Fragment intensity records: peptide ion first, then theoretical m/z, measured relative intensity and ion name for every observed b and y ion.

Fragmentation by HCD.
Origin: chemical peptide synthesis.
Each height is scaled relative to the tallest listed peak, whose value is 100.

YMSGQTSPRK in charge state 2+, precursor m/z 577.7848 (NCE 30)
147.11 2 y1
295.11 25 b2
382.14 7 b3
387.22 3 y7++
400.27 8 y3
430.73 31 y8++
487.30 10 y4
496.25 30 y9++
588.35 24 y5
716.40 12 y6
773.43 23 y7
860.46 100 y8
991.50 9 y9

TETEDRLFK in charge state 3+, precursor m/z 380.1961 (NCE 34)
147.11 100 y1
231.10 41 b2
282.19 8 y4++
294.18 23 y2
339.70 23 y5++
404.22 21 y6++
407.27 4 y3
454.75 56 y7++
519.27 6 y8++
563.37 19 y4
678.39 52 y5
732.32 4 b6
807.44 40 y6
845.40 13 b7
908.48 9 y7

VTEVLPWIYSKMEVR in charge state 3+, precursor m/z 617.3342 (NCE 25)
175.12 1 y1
201.12 30 b2
274.19 6 y2
330.17 16 b3
375.20 1 y6++
403.23 1 y3
429.23 7 b4
456.73 2 y7++
513.28 1 y8++
534.27 2 y4
542.32 3 b5
606.32 4 y9++
639.37 1 b6
654.84 100 y10++
662.37 1 y5
711.38 44 y11++
749.40 4 y6
760.92 34 y12++
825.44 76 y13++
825.45 76 b7
875.96 33 y14++
912.46 8 y7
938.53 1 b8
1025.54 4 y8
1211.62 1 y9
1308.68 9 y10
1421.76 1 y11

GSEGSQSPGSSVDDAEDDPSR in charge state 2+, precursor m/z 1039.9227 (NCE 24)
145.06 1 b2
175.12 4 y1
262.15 1 y2
274.10 2 b3
331.12 2 b4
359.20 45 y3
418.16 6 b5
474.23 16 y4
546.22 15 b6
589.26 10 y5
633.25 45 b7
718.30 9 y6
723.80 17 y14++
730.30 3 b8
767.32 8 y15++
787.32 3 b9
789.34 12 y7
831.35 8 y16++
874.35 7 b10
874.86 6 y17++
903.37 13 y18++
904.36 11 y8
961.39 4 b11
967.90 10 y19++
1011.41 1 y20++
1019.39 20 y9
1060.45 6 b12
1118.46 8 y10
1175.48 3 b13
1205.49 15 y11
1290.51 4 b14
1292.52 5 y12
1349.55 7 y13
1361.55 2 b15
1446.60 100 y14
1490.59 3 b16
1533.63 31 y15
1605.61 4 b17
1661.69 2 y16
1720.64 8 b18
1748.72 1 y17
1805.74 1 y18
1904.73 1 b20

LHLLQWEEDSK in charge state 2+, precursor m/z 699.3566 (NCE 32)
147.11 6 y1
234.14 21 y2
251.15 100 b2
349.17 9 y3
364.23 52 b3
477.32 7 b4
478.21 12 y4
605.38 5 b5
607.26 11 y5
642.81 33 y10++
791.46 4 b6
793.34 23 y6
920.50 4 b7
921.39 12 y7
1034.48 42 y8
1147.56 57 y9
1164.57 5 b9
1284.62 2 y10

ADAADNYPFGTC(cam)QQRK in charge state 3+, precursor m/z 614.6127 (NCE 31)
147.11 8 y1
187.07 39 b2
216.14 1 y3++
258.11 31 b3
303.21 3 y2
329.15 2 b4
360.18 1 y5++
431.27 2 y3
439.22 5 y7++
444.17 2 b5
512.75 9 y8++
558.22 1 b6
559.33 2 y4
561.28 100 y9++
642.81 24 y10++
699.83 16 y11++
719.36 6 y5
721.28 1 b7
757.35 28 y12++
792.86 21 y13++
820.41 6 y6
828.38 14 y14++
877.43 17 y7
885.90 4 y15++
1024.50 10 y8
1121.55 49 y9
1284.62 2 y10

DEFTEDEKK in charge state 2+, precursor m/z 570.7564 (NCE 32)
147.11 21 y1
245.08 98 b2
275.21 30 y2
375.19 4 y6++
392.15 9 b3
404.25 12 y3
448.72 52 y7++
493.19 10 b4
513.24 13 y8++
519.28 16 y4
622.24 7 b5
648.32 36 y5
749.37 100 y6
896.44 96 y7

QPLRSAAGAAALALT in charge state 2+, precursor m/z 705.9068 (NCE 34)
120.07 7 y1
226.12 2 b2
233.15 25 y2
304.19 1 y3
339.20 3 b3
362.71 3 b7++
426.74 18 b9++
462.26 68 b10++
495.30 2 b4
497.78 91 b11++
554.32 17 b12++
589.84 5 b13++
653.37 4 b6
724.41 9 b7
781.43 3 b8
852.47 10 b9
923.51 26 b10
994.54 100 b11
1107.63 17 b12
1178.66 31 b13

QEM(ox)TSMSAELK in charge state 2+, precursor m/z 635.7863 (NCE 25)
147.11 48 y1
258.11 32 b2
260.20 54 y2
389.24 24 y3
460.28 21 y4
507.24 29 y9++
547.31 65 y5
678.35 80 y6
765.38 94 y7
866.43 100 y8
1013.46 58 y9
1142.51 11 y10